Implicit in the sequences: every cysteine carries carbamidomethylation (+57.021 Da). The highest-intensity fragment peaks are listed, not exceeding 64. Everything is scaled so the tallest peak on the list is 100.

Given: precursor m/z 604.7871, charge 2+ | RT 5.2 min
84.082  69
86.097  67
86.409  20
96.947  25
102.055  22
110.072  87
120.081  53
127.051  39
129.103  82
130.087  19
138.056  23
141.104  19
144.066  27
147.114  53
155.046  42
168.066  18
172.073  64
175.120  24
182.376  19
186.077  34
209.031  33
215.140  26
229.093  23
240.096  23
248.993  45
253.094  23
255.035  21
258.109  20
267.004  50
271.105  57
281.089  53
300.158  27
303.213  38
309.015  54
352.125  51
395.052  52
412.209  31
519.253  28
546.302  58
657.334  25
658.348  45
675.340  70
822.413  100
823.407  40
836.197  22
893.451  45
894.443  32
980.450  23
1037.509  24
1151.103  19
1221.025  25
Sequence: GNGSAFEQDRK (near certain)
Modified residues: none; Molecular formula: C49H77N17O19; Theoretical neutral mass: 1207.5582 Da; Precursor error: +1.2 ppm; Matched intensity: 41%; Bond coverage: 8 of 10; Precursor neutral mass: 1207.560 Da; Order taken from the database: G1-N2, Q8-D9
Peak assignments: 84.082 (immonium K-NH3), 102.055 (immonium E), 120.081 (immonium F), 129.103 (y1-H2O), 130.087 (y1-NH3), 147.114 (y1), 155.046 (b2-NH3), 172.073 (b2), 229.093 (b3), 303.213 (y2), 519.253 (y9++), 546.302 (y4), 657.334 (y5-H2O), 675.340 (y5), 822.413 (y6), 893.451 (y7), 1037.509 (y9)

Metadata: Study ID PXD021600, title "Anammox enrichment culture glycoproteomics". The study's record names Candidatus Kuenenia stuttgartensis and Candidatus Brocadia sapporoensis. Experimental condition: material: enrichment culture biomass. Digestion protease: trypsin. Fragmentation by HCD; spectra measured on Q Exactive.